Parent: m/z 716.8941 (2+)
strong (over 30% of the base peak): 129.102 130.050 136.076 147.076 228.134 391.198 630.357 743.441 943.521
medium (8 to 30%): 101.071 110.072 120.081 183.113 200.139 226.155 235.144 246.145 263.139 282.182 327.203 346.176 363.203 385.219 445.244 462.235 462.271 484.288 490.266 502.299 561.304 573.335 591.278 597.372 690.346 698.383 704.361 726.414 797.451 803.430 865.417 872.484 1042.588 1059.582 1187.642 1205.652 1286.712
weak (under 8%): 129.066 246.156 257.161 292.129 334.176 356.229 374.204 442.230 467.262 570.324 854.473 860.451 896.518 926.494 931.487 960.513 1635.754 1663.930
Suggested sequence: GAVYVAEIGAKQVQ
Confidence: high
Mods: none
Mass error: +1.0 ppm
Matched intensity: 70%
Bonds covered: 12 of 13
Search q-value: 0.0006
From protein: NHL repeat-containing protein 3 (NHLRC3, Q5JS37)
Residues: 320-333
Taxon: Homo sapiens
Observed mass: 1431.774 Da
Ions assigned: 147.08 is y1, 246.15 is y2, 374.20 is y3, 502.30 is y4, 573.34 is y5, 630.36 is y6, 743.44 is y7, 872.48 is y8, 943.52 is y9, 1042.59 is y10, 1205.65 is y11, 129.07 is b2, 228.13 is b3, 391.20 is b4, 490.27 is b5, 561.30 is b6, 690.35 is b7, 803.43 is b8, 860.45 is b9, 931.49 is b10, 1059.58 is b11, 1187.64 is b12, 1286.71 is b13, 130.05 is y1-NH3, 484.29 is y4-H2O, 726.41 is y7-NH3, 854.47 is y8-H2O, 926.49 is y9-NH3, 101.07 is a2, 200.14 is a3, 363.20 is a4, 462.27 is a5, 235.14 is internal VY-CO, 257.16 is internal KQ, 263.14 is internal VY, 334.18 is internal AVY, 356.23 is internal KQV, 385.22 is internal GAKQ, 136.08 is imm(Y)

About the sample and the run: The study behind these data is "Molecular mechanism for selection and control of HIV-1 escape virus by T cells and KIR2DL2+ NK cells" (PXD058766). Species in the dataset: Homo sapiens and Human immunodeficiency virus 1. Sample conditions: strain: CD4.221-C*12:02; material: B lymphoblastoid cells; treatment: HIV-1 NL4-3 PolV472A infection; genotype: virus Pol V472A mutant; time: 3 days post infection; extract: HLA class I peptides (W6/32 immunoprecipitation); fraction: even fraction pool. The peptides were measured without protease digestion. Data acquired on Q Exactive HF.